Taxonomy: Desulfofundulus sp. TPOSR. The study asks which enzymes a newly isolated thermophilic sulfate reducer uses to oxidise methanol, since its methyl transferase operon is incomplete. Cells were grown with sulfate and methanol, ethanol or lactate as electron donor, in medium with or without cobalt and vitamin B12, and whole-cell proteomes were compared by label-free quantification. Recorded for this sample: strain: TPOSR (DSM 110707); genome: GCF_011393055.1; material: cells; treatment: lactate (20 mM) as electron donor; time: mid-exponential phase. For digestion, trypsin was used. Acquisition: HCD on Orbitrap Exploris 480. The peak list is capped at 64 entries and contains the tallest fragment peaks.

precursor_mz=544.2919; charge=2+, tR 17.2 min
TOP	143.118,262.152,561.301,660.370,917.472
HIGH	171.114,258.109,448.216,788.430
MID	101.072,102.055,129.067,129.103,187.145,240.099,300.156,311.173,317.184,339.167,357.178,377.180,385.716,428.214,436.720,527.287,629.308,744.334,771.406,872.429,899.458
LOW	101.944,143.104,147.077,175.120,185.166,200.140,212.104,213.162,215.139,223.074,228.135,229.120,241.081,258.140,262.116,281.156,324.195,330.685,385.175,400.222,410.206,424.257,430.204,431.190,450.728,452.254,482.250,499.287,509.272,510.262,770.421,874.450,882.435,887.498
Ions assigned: no ion series assigned
Candidate peptides: unassigned
Precursor neutral mass: 1086.569 Da